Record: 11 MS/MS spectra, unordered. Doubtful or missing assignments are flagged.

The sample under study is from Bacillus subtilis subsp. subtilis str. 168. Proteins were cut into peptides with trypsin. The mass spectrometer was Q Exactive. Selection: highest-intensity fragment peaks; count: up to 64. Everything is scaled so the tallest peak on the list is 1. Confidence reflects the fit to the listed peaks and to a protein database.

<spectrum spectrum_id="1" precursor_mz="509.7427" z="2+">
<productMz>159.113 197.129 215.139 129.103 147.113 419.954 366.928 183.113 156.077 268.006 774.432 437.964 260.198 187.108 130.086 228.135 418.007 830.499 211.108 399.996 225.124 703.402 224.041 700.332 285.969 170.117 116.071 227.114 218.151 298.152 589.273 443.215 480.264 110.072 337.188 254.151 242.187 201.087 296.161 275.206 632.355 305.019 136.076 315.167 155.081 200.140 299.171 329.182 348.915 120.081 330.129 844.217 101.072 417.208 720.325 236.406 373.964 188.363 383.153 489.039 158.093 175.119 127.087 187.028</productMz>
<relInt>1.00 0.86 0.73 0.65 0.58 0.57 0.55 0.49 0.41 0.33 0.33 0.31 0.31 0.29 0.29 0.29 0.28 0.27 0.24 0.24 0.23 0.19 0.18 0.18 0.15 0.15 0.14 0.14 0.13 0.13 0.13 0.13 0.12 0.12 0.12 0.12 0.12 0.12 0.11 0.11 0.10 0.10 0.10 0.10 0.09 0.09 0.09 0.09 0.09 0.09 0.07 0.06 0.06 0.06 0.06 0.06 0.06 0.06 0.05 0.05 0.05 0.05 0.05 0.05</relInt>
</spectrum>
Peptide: LNAMYQAAH - 85%
Monoisotopic mass: 1017.4702 Da
Mass error: +0.6 ppm
Share of listed intensity explained: 13%
Bonds covered: 6 of 8
Precursor neutral mass: 1017.471 Da
Specificity: one end was not made by the enzyme
Fragment ions: 156.077 [y1+]; 227.114 [y2+]; 298.152 [y3+]; 589.273 [y5+]; 228.135 [b2+]; 299.171 [b3+]; 211.108 [b2-NH3+]; 200.140 [a2+]; 101.072 [immonium Q]; 110.072 [immonium H]; 136.076 [immonium Y]

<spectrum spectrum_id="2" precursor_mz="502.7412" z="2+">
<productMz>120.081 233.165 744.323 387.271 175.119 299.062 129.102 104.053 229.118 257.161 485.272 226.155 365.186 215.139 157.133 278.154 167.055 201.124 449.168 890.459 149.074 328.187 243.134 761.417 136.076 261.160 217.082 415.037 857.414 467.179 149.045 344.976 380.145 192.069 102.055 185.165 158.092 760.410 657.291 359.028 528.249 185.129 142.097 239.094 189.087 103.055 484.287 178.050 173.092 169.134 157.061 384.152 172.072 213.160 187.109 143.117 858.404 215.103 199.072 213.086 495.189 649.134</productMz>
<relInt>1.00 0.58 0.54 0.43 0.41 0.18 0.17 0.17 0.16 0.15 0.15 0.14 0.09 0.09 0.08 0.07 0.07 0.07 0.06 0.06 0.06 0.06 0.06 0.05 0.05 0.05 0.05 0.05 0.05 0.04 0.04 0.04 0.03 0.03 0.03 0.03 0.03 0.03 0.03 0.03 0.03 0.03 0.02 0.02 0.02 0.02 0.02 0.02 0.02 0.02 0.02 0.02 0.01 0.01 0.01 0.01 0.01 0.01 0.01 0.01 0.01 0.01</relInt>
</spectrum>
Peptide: no peptide assigned
Precursor neutral mass: 1003.468 Da

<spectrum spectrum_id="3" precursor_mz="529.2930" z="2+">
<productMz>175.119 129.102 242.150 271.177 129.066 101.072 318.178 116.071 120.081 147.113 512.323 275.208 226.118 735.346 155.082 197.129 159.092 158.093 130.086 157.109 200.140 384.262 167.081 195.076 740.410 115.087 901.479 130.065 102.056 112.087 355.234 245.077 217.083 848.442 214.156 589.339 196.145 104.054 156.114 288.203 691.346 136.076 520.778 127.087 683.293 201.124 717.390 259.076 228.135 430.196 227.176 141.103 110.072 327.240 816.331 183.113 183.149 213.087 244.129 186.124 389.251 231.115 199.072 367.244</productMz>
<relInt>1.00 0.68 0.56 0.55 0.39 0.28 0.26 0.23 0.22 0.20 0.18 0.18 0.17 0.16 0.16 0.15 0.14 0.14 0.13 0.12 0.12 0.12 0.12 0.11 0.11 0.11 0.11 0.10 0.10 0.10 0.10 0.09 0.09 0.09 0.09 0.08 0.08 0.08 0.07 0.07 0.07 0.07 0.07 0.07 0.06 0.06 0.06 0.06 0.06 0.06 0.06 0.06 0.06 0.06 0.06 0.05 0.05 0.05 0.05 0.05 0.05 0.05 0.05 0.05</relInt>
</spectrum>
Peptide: RPIPFEE[Methyl]R - 90%
Monoisotopic mass: 1056.5716 Da
Mass error: -0.2 ppm
Share of listed intensity explained: 26%
Bonds covered: 4 of 7
Precursor neutral mass: 1056.571 Da
Fragment ions: 175.119 [y1+]; 318.178 [y2+]; 691.346 [y5+]; 901.479 [y7+]; 367.244 [b3+]; 740.410 [b6+]; 157.109 [y1-H2O+]; 158.093 [y1-NH3+]; 430.196 [y3-NH3+]; 520.778 [precursor-NH3++]; 102.056 [immonium E]; 112.087 [immonium R-NH3]; 120.081 [immonium F]

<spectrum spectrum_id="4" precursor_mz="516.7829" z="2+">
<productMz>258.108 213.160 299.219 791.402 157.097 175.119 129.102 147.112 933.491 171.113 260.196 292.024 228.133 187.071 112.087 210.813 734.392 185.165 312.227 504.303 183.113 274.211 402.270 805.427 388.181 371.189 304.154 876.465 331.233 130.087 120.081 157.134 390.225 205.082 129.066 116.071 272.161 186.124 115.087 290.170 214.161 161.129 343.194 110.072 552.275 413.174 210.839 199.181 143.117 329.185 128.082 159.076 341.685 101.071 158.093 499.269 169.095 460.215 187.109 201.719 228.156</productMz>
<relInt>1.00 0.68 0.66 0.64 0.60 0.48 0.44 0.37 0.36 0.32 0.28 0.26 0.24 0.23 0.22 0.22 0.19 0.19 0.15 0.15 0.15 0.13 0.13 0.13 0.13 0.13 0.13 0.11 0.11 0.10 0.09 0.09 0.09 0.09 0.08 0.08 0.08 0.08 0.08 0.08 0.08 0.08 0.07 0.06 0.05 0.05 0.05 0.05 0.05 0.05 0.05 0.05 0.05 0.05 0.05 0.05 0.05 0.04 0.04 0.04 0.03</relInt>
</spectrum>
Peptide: VGAATETE[Methyl]LK - 85%
Monoisotopic mass: 1031.5499 Da
Mass error: +1.3 ppm
Share of listed intensity explained: 27%
Bonds covered: 7 of 9
Precursor neutral mass: 1031.551 Da
Fragment ions: 147.112 [y1+]; 260.196 [y2+]; 504.303 [y4+]; 734.392 [y6+]; 805.427 [y7+]; 876.465 [y8+]; 933.491 [y9+]; 157.097 [b2+]; 228.133 [b3+]; 130.087 [y1-NH3+]; 129.102 [a2+]

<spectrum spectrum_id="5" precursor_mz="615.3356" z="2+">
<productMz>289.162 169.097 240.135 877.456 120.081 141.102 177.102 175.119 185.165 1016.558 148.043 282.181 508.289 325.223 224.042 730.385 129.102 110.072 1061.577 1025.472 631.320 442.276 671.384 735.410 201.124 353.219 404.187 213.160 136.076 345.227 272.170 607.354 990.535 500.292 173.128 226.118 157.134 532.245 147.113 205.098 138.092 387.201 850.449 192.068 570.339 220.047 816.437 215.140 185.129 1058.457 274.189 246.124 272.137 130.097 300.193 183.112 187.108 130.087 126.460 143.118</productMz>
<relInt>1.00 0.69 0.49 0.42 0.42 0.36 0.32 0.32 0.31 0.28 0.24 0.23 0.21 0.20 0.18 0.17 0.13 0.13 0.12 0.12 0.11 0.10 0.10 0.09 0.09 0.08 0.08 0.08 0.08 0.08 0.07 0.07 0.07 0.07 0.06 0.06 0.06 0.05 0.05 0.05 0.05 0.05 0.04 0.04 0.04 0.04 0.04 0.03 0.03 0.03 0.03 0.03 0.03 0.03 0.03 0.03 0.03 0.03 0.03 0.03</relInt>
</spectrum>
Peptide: APAIFVVQN[Deamidated]NR - 98%
Monoisotopic mass: 1228.6564 Da
Mass error: +0.2 ppm
Share of listed intensity explained: 59%
Bonds covered: 9 of 10
Precursor neutral mass: 1228.657 Da
Fragment ions: 175.119 [y1+]; 289.162 [y2+]; 404.187 [y3+]; 532.245 [y4+]; 631.320 [y5+]; 730.385 [y6+]; 877.456 [y7+]; 990.535 [y8+]; 1061.577 [y9+]; 169.097 [b2+]; 240.135 [b3+]; 353.219 [b4+]; 500.292 [b5+]; 272.137 [y2-NH3+]; 141.102 [a2+]; 325.223 [a4+]; 157.134 [AI-CO internal]; 185.129 [AI internal]; 282.181 [PAI internal]; 120.081 [immonium F]

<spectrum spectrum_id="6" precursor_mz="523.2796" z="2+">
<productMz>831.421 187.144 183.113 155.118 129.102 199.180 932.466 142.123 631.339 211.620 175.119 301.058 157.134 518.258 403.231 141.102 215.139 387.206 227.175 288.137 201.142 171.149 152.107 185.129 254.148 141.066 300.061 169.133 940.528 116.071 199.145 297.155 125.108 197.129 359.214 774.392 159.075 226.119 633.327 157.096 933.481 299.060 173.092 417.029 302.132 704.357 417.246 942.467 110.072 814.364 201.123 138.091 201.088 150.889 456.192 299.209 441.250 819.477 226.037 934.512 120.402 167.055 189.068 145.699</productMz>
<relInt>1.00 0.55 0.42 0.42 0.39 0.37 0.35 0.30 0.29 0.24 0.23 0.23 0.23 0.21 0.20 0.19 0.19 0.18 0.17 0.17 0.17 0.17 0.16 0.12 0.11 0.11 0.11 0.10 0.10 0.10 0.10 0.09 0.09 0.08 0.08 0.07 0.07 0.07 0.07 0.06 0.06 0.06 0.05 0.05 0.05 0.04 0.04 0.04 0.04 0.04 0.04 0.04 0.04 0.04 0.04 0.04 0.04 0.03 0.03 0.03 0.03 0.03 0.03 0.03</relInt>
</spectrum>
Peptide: LTGE[Methyl]LDVER - 90%
Monoisotopic mass: 1044.5451 Da
Mass error: -0.5 ppm
Share of listed intensity explained: 36%
Bonds covered: 7 of 8
Precursor neutral mass: 1044.545 Da
Fragment ions: 175.119 [y1+]; 403.231 [y3+]; 518.258 [y4+]; 631.339 [y5+]; 774.392 [y6+]; 831.421 [y7+]; 932.466 [y8+]; 215.139 [b2+]; 197.129 [b2-H2O+]; 254.148 [b3-H2O+]; 187.144 [a2+]; 302.132 [TGE[Methyl] internal]

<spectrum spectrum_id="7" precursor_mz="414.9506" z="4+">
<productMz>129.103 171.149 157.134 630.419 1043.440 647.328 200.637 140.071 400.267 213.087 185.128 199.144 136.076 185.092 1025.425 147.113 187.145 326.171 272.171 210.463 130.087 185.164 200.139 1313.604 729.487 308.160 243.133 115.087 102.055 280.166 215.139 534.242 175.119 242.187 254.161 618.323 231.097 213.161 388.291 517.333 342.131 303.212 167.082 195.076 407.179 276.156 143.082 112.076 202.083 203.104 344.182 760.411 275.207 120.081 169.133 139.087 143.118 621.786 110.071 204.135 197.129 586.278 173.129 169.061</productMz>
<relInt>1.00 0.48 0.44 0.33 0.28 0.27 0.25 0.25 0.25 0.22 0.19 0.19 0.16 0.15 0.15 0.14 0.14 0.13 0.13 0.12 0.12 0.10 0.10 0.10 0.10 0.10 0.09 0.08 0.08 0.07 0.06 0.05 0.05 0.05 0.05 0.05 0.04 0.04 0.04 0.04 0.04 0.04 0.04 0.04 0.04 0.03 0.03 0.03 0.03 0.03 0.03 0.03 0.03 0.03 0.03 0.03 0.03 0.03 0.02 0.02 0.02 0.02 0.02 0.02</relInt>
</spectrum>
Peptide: ETLAAKPDEYDPRK, carrying an aluminium ion in place of three protons (+23.958 Da) at an undetermined site - 90%
Precursor neutral mass: 1655.773 Da
Fragment ions: 147.113 [y1+]; 303.212 [y2+]; 400.267 [y3+]; 200.637 [y3++]; 1043.440 [y8+]; 586.278 [y9++]; 621.786 [y10++]; 1313.604 [y11+]; 231.097 [b2+]; 344.182 [b3+]; 129.103 [y1-H2O+]; 130.087 [y1-NH3+]; 407.179 [y6-H2O++]; 1025.425 [y8-H2O+]; 213.087 [b2-H2O+]; 326.171 [b3-H2O+]; 102.055 [a1+]; 203.104 [a2+]; 342.131 [PDE internal]; 136.076 [immonium Y]

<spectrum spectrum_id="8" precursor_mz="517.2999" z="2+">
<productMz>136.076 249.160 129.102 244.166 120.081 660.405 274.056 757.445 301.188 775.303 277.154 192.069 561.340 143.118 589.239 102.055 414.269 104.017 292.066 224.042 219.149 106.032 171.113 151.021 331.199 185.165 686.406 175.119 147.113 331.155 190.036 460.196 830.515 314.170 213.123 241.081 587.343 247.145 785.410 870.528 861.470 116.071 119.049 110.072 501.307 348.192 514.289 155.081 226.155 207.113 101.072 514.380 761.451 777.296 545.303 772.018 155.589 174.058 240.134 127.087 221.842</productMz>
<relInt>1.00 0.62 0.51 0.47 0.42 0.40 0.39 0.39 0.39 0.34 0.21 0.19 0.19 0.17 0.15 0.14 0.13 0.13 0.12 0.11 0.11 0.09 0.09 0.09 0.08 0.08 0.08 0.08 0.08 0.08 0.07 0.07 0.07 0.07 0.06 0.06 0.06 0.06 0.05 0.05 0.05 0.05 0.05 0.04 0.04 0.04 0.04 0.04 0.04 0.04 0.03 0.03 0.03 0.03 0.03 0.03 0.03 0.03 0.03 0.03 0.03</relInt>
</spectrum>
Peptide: YLAVE[Methyl]LSPK - 90%
Monoisotopic mass: 1032.5855 Da
Mass error: -0.3 ppm
Share of listed intensity explained: 42%
Bonds covered: 7 of 8
Precursor neutral mass: 1032.585 Da
Fragment ions: 147.113 [y1+]; 244.166 [y2+]; 331.199 [y3+]; 587.343 [y5+]; 686.406 [y6+]; 757.445 [y7+]; 870.528 [y8+]; 277.154 [b2+]; 348.192 [b3+]; 129.102 [y1-H2O+]; 226.155 [y2-H2O+]; 314.170 [y3-NH3+]; 249.160 [a2+]; 136.076 [immonium Y]

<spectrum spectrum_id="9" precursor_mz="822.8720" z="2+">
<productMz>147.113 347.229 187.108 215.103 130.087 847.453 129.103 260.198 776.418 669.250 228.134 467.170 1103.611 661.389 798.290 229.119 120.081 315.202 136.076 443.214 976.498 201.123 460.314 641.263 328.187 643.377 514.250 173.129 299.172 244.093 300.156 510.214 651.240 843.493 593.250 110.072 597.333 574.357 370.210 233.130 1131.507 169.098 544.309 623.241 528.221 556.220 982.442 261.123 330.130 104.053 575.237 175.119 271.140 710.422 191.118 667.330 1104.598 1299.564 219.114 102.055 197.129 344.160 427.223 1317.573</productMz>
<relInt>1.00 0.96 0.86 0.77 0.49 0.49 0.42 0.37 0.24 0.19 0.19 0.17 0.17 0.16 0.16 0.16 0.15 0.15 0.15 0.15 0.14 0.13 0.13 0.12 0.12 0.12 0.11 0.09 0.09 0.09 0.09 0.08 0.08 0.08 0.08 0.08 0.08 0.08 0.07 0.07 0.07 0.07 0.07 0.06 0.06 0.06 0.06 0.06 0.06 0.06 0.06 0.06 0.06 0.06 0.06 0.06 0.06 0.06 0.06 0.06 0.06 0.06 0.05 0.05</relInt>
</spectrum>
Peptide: unidentified
Precursor neutral mass: 1643.729 Da

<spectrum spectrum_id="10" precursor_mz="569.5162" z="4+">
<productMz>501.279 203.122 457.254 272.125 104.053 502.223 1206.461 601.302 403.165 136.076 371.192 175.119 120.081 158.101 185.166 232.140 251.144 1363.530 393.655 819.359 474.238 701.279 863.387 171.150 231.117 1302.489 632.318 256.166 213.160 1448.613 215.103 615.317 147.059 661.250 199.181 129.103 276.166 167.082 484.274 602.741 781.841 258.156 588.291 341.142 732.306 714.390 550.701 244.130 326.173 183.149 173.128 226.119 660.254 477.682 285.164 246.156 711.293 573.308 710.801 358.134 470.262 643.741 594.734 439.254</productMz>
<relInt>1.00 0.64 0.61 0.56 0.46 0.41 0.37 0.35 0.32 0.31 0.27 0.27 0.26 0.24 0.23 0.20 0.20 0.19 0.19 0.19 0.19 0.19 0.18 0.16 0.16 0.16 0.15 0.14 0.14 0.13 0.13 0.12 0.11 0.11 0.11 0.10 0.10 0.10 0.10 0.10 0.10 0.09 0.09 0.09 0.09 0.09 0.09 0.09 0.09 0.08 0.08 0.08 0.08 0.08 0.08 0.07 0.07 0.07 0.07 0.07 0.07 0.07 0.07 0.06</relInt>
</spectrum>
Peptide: MVDGVVLVVDAYEGC[Propionamide]MPQTR + a sodium ion in place of a proton (+21.982 Da) (site open) - 40%
Precursor neutral mass: 2274.036 Da
Fragment ions: 175.119 [y1+]; 276.166 [y2+]; 501.279 [y4+]; 251.144 [y4++]; 632.318 [y5+]; 863.387 [y7+]; 1363.530 [y11+]; 231.117 [b2+]; 403.165 [b4+]; 601.302 [b6+]; 714.390 [b7+]; 258.156 [y2-H2O+]; 203.122 [a2+]; 573.308 [a6+]; 185.166 [VL-CO internal]; 213.160 [VL internal]; 215.103 [VD internal]; 226.119 [PQ internal]; 256.166 [GVV internal]; 272.125 [VDG internal]; 371.192 [VDGV internal]; 104.053 [immonium M]; 136.076 [immonium Y]

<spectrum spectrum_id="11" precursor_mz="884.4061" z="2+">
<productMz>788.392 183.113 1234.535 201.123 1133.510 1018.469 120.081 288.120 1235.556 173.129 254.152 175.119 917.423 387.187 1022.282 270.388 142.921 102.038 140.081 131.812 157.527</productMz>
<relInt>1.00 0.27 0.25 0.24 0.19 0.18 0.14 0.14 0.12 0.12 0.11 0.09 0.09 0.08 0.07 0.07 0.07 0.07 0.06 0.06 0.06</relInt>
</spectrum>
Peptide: VTADFTDTEPSAQSE[Methyl]R - 80%
Precursor neutral mass: 1766.798 Da
Fragment ions: 175.119 [y1+]; 788.392 [y7+]; 917.423 [y8+]; 1018.469 [y9+]; 1133.510 [y10+]; 1234.535 [y11+]; 201.123 [b2+]; 387.187 [b4+]; 1235.556 [b12+]; 183.113 [b2-H2O+]; 254.152 [b3-H2O+]; 173.129 [a2+]; 288.120 [TAD internal]; 120.081 [immonium F]